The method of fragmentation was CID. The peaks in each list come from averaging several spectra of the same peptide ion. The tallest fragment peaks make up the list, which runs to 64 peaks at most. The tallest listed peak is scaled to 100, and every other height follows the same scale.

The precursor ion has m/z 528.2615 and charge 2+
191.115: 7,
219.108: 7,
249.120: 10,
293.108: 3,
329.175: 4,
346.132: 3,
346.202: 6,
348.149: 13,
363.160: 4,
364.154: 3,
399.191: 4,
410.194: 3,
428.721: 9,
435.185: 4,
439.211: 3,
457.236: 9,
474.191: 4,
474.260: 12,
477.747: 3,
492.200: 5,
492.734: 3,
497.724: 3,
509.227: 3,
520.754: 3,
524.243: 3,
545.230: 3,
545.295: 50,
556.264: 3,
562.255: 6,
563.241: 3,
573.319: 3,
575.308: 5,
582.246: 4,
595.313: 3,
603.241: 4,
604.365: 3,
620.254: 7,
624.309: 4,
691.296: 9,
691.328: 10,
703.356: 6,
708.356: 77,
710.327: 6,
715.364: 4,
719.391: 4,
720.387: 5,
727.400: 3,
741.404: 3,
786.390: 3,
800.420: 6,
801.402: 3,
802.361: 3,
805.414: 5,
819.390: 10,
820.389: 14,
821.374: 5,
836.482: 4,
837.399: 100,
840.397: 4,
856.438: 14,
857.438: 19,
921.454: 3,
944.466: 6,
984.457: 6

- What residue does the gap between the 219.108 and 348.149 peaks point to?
  The gap is 129.041, which matches glutamate (E), residue mass 129.043.

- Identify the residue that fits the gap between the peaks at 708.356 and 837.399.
  They sit 129.043 apart, and that matches glutamate (E) (residue mass 129.043).

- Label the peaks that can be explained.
  191.115 is a2+, 219.108 is b2+, 293.108 is int. EY, 329.175 is y3-NH3+, 346.202 is y3+, 348.149 is b3+, 363.160 is int. YAQ, 399.191 is int. AQQA, 410.194 is y7-H2O++, 457.236 is y4-NH3+, 474.260 is y4+, 492.200 is int. EYAQ, 492.734 is y8++, 545.295 is y5+, 582.246 is b5+, 691.328 is y6-NH3+, 708.356 is y6+, 819.390 is y7-H2O+, 837.399 is y7+, 984.457 is y8+

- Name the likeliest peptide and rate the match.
  AFEYAQQAK
ID confidence: 99%